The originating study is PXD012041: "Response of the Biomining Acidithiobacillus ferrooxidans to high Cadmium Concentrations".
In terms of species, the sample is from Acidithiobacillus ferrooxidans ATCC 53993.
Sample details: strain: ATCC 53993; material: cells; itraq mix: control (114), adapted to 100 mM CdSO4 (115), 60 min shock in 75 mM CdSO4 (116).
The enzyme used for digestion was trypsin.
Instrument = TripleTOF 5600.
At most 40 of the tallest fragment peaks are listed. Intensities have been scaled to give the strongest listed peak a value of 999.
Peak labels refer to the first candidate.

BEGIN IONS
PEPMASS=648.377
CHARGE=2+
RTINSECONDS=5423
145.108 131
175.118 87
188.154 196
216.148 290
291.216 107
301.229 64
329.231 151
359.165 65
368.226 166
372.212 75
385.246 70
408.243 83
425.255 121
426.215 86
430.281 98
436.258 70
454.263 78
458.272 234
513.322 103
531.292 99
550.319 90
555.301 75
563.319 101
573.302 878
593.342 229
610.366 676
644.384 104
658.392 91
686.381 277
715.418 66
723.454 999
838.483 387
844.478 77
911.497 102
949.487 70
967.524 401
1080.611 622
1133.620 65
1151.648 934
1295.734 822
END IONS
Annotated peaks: y1 +R 175.118 | y5 513.322 | y6 +P 610.366 | y7 +L 723.454 | y8 +D 838.483 | y9 +E 967.524 | y10 +L 1080.611 | b1 +[+144.1021]-A 216.148 | b2 +L 329.231 | b3 +E 458.272 | b4 +D 573.302 | b5 +L 686.381 | b8 +PAG 911.497 | y3-NH3 368.226 | y4-NH3 425.255 | y6-NH3 593.342 | a1 188.154 | a3 430.281 | a5 658.392 | int PAGPL 436.258 | intact tag 145.108
Best candidate: [+144.1021]-ALEDLPAGPLR (firm, 99%)
Chemical formula: C55[13C]3H98N15[15N]O17; Calculated monoisotopic mass: 1294.7367 Da; Share of listed intensity explained: 67%; Bonds covered: 8 of 10; Protein match: 2,3-diketo-5-methylthiopentyl-1-phosphate enolase (DN052_06060, A0A2W1K6X0); Protein positions: 371-381; Observed mass: 1294.739 Da